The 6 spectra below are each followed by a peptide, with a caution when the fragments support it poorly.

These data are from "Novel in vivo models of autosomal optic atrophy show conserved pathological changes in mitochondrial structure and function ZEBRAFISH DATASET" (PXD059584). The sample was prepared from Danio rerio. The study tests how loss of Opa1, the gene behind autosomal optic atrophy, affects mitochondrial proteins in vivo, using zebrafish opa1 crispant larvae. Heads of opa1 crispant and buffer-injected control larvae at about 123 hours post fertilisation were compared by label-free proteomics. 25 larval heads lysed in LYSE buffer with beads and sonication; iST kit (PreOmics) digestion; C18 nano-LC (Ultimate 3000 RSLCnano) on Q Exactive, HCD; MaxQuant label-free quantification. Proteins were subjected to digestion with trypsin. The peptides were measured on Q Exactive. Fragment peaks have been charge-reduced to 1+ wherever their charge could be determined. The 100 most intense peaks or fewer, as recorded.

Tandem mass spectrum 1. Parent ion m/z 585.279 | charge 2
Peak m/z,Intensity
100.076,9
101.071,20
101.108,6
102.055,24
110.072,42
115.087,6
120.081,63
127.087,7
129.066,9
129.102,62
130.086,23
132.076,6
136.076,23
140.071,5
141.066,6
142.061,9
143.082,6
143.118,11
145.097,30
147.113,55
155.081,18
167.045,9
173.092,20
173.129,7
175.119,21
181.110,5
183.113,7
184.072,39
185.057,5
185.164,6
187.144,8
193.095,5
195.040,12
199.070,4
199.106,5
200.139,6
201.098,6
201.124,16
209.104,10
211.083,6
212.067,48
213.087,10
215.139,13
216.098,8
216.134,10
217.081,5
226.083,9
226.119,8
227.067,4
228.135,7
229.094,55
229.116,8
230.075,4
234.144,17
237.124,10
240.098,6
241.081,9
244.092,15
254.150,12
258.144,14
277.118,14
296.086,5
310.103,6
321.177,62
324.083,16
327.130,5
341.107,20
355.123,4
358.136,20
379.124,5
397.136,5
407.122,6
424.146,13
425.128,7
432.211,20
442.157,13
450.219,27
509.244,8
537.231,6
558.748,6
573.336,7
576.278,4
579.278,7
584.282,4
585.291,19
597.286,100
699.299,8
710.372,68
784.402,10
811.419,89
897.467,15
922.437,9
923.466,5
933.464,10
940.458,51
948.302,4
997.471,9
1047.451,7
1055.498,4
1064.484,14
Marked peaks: 147.113 = y1 +K | 234.144 = y2 +S | 321.177 = y3 +S | 450.219 = y4 +E | 597.286 = y5 +F | 710.372 = y6 +L | 811.419 = y7 +T | 940.458 = y8 +E | 229.094 = b2 +NN | 358.136 = b3 +E | 129.102 = y1-H2O | 130.086 = y1-NH3 | 216.134 = y2-H2O | 432.211 = y4-H2O | 579.278 = y5-H2O | 211.083 = b2-H2O | 212.067 = b2-NH3 | 341.107 = b3-NH3 | 442.157 = b4-NH3 | 201.098 = a2 | 187.144 = TL-CO internal | 199.070 = ES-H2O internal | 215.139 = TL internal | 216.098 = NE-CO internal | 217.081 = ES internal | 226.083 = NE-H2O internal | 244.092 = NE internal | 277.118 = FE internal | 101.108 = K immonium | 102.055 = E immonium | 120.081 = F immonium
Peptide candidates:
  NNETLFESSK picked at isotope +1, probability 0.99
Molecular formula: C49H77N13O20
Bonds covered: 8 of 9
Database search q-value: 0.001

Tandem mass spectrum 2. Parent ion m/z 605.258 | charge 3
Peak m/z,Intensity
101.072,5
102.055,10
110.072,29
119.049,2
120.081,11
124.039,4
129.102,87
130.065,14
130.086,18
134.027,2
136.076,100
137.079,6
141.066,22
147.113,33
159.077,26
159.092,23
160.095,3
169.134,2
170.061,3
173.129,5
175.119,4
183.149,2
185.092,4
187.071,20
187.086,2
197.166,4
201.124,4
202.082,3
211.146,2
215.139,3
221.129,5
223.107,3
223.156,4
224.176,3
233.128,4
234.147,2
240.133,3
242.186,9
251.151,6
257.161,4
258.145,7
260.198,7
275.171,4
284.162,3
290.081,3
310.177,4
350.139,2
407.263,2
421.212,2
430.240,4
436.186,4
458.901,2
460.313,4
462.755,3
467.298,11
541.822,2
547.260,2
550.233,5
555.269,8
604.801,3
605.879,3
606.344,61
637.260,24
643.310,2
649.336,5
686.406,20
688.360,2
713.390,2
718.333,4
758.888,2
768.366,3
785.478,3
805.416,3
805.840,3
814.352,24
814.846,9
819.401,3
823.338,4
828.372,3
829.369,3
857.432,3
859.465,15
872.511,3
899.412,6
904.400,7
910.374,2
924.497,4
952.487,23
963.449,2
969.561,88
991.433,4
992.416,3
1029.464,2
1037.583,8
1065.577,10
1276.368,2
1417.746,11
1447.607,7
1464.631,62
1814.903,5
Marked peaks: 147.113 = y1 +K | 275.171 = y2 +Q | 550.233 = y4 +N[Deamidated]C[Carbamidomethyl] | 637.260 = y5 +S | 823.338 = y6 +W | 910.374 = y7 +S | 1464.631 = y11 | 814.352 = y12^2+ +Y | 187.071 = b2 +GE | 350.139 = b3 +Y | 904.400 = b7 | 991.433 = b8 +S | 129.102 = y1-H2O | 130.086 = y1-NH3 | 257.161 = y2-H2O | 258.145 = y2-NH3 | 1447.607 = y11-NH3 | 805.840 = y12-NH3^2+ | 159.077 = a2 | 555.269 = PRWD internal | 101.072 = Q immonium | 102.055 = E immonium | 136.076 = Y immonium | 159.092 = W immonium | 137.079 = Y immonium isotope | 160.095 = W immonium isotope
Peptide candidates:
  GEYPRWDSWSN[Deamidated]C[Carbamidomethyl]QK, probability 0.95
  GEYPRWDSWSNC[Carbamidomethyl]Q[Deamidated]K, probability 0.05
Same sequence; the site is what is uncertain.
Molecular formula: C79H108N22O26S
Bonds covered: 8 of 13

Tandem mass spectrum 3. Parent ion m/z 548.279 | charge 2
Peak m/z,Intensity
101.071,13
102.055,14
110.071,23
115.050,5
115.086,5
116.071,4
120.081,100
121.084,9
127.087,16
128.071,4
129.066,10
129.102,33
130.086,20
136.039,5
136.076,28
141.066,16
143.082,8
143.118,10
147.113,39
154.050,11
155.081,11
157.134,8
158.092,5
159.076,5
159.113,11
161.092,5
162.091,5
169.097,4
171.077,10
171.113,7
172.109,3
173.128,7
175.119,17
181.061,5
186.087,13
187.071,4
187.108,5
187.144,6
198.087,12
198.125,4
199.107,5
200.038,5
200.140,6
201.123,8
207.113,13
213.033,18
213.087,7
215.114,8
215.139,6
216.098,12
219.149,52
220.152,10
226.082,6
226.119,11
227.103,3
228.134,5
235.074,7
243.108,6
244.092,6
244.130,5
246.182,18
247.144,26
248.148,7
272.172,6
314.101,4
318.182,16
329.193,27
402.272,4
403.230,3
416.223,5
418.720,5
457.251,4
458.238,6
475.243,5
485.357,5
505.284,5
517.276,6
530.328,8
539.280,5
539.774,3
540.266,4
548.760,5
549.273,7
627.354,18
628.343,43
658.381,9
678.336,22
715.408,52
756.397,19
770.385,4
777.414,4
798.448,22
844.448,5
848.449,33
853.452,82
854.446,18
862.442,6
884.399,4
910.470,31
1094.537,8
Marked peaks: 175.119 = y1 +R | 272.172 = y2 +P | 329.193 = y3 +G | 458.238 = y4 +Q[Deamidated] | 628.343 = y6 +GL | 756.397 = y7 +Q | 853.452 = y8 +P | 910.470 = y9 +G | 115.050 = b2 +GG | 186.087 = b3 +A | 243.108 = b4 +G | 418.720 = y8-NH3^2+ | 158.092 = a3 | 215.114 = a4 | 539.280 = precursor-H2O^2+ | 539.774 = precursor-NH3^2+ | 226.119 = AGP internal | 101.071 = Q immonium
Peptide candidates:
  GGAGPQGLQ[Deamidated]GPR, probability 0.70
  GGAGPQ[Deamidated]GLQGPR, probability 0.25
Same sequence; the site is what is uncertain.

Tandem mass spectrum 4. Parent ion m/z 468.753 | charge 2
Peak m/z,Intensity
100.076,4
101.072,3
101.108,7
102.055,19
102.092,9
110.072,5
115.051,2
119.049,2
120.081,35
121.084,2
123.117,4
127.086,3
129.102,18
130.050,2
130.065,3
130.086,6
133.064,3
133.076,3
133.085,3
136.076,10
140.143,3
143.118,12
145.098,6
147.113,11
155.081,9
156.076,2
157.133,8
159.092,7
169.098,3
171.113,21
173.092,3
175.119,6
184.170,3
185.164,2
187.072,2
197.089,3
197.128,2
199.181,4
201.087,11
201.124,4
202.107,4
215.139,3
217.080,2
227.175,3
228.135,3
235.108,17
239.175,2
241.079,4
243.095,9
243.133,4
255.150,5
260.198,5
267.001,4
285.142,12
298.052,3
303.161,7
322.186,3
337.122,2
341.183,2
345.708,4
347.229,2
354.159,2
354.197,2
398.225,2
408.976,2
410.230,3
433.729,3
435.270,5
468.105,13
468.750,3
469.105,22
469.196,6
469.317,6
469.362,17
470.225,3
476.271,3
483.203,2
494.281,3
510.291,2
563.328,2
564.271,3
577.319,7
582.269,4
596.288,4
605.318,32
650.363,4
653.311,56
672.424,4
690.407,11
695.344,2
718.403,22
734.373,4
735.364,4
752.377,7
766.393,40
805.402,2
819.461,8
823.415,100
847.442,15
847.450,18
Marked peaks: 241.079 = y2 +E[Cation:Na]A | 354.159 = y3 +L | 483.203 = y4 +E | 596.288 = y5 +L | 653.311 = y6 +G | 766.393 = y7 +L | 823.415 = y8 +G | 171.113 = b2 +LG | 847.450 = b8 | 805.402 = y8-H2O | 143.118 = a2 | 819.461 = a8 | 468.750 = precursor^2+ | 228.135 = GLG internal | 102.055 = E immonium
Peptide candidates:
  LGLGLELEA, carrying a sodium ion in place of a proton (+21.982 Da) at an undetermined site, probability 0.90

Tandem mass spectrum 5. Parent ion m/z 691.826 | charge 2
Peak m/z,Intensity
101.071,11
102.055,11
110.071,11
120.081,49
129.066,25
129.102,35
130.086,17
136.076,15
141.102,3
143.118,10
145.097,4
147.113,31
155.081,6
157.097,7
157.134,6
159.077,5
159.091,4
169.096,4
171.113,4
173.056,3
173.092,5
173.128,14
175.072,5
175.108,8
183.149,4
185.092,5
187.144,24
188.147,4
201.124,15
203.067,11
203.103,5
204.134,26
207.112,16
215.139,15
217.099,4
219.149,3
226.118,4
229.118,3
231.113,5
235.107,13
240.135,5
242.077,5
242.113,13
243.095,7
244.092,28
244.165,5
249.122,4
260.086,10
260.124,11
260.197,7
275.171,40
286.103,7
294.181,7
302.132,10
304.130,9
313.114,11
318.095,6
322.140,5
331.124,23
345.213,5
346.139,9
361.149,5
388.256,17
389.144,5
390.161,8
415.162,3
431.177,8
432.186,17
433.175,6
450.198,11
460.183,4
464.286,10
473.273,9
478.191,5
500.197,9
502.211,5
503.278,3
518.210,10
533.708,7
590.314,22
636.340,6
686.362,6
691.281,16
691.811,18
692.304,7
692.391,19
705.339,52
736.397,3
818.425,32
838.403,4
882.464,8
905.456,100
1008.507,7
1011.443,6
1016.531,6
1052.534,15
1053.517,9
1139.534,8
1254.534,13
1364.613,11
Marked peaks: 147.113 = y1 +K | 204.134 = y2 +G | 275.171 = y3 +A | 388.256 = y4 +I | 503.278 = y5 +D | 590.314 = y6 +S | 705.339 = y7 +D | 818.425 = y8 +I | 905.456 = y9 +S | 1052.534 = y10 +F | 129.066 = b2 +AG | 244.092 = b3 +D | 331.124 = b4 +S | 478.191 = b5 +F | 129.102 = y1-H2O | 130.086 = y1-NH3 | 313.114 = b4-H2O | 460.183 = b5-H2O | 101.071 = a2 | 450.198 = a5 | 173.056 = GD internal | 173.128 = SI-CO internal | 175.072 = DS-CO internal | 201.124 = SI internal | 203.067 = DS internal | 207.112 = SF-CO internal | 217.099 = SF-H2O internal | 229.118 = ID internal | 235.107 = SF internal | 242.077 = GDS-H2O internal | 260.086 = GDS internal | 304.130 = SFS-H2O internal | 318.095 = DSD internal | 322.140 = SFS internal | 431.177 = IDSD internal | 120.081 = F immonium
Peptide candidates:
  AGDSFSIDSDIAGK, probability 0.99
Molecular formula: C58H91N15O24
Bonds covered: 12 of 13
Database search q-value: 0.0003

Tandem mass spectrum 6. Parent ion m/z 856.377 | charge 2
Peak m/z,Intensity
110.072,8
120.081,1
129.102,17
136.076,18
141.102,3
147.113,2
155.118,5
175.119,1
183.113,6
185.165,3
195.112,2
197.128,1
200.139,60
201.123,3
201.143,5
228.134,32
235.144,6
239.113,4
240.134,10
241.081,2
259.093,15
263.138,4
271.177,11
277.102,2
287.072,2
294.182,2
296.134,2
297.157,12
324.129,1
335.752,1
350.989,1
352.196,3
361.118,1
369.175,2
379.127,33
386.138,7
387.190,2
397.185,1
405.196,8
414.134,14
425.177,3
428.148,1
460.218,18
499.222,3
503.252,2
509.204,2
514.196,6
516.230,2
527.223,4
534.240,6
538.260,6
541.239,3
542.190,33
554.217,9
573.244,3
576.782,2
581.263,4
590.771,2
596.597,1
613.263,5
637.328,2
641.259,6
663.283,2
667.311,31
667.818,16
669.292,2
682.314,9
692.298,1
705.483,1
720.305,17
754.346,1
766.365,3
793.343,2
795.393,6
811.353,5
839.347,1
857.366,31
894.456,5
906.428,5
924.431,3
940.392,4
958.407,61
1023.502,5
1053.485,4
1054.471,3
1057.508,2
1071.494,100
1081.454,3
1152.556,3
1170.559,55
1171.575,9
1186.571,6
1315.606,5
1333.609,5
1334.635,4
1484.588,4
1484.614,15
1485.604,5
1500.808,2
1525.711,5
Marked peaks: 277.102 = y2 +EE | 405.196 = y3 +K | 534.240 = y4 +E | 663.283 = y5 +E | 720.305 = y6 +G | 958.407 = y8 +TH | 1071.494 = y9 +I | 1170.559 = y10 +V | 1333.609 = y11 +Y | 667.311 = y11^2+ | 1484.614 = y12 +C[Trioxidation] | 228.134 = b2 +NI | 379.127 = b3 +C[Trioxidation] | 542.190 = b4 +Y | 641.259 = b5 +V | 754.346 = b6 +I | 259.093 = y2-H2O | 387.190 = y3-H2O | 516.230 = y4-H2O | 839.347 = y7-H2O | 940.392 = y8-H2O | 1053.485 = y9-H2O | 1054.471 = y9-NH3 | 1152.556 = y10-H2O | 576.782 = y10-H2O^2+ | 1315.606 = y11-H2O | 361.118 = b3-H2O | 200.139 = a2 | 514.196 = a4 | 613.263 = a5 | 235.144 = YV-CO internal | 239.113 = TH internal | 263.138 = YV internal | 296.134 = THG internal | 324.129 = HGE internal | 352.196 = ITH internal | 414.134 = C[Trioxidation]YV internal | 425.177 = THGE internal | 428.148 = IC[Trioxidation]Y internal | 110.072 = H immonium | 136.076 = Y immonium | 201.143 = a2 isotope | 667.818 = y11^2+ isotope
Peptide candidates:
  NIC[Trioxidation]YVITHGEEKEE, probability 0.90
Molecular formula: C71H110N18O29S
Bonds covered: 10 of 13
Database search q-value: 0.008